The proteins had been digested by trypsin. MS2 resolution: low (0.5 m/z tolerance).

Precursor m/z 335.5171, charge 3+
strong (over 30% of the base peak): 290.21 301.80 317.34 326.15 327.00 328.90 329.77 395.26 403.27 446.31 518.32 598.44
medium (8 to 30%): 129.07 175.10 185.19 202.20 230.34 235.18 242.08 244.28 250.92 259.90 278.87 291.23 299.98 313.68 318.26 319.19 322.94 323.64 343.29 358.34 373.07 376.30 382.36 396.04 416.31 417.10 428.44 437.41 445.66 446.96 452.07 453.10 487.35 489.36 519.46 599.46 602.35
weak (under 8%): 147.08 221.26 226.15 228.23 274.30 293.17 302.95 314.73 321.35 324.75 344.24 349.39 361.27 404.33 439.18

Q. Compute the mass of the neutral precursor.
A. Evaluating 3 × (m/z − 1.00728) gives 1003.529 Da.

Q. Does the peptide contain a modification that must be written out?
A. No, none to report.

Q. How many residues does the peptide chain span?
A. 9 amino acid residues.

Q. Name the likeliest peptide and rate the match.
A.
#1 IKSSADLDR (prob. 0.99)

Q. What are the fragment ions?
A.
* 175.10 = y1+
* 244.28 = b5++
* 259.90 = y4++
* 290.21 = y2+
* 301.80 = b6++
* 349.39 = b7-H2O++
* 358.34 = b7++
* 382.36 = y7++
* 403.27 = y3+
* 404.33 = y3+ isotope
* 416.31 = b4+
* 446.31 = y8++
* 487.35 = b5+
* 518.32 = y4+
* 519.46 = y4+ isotope
* 602.35 = b6+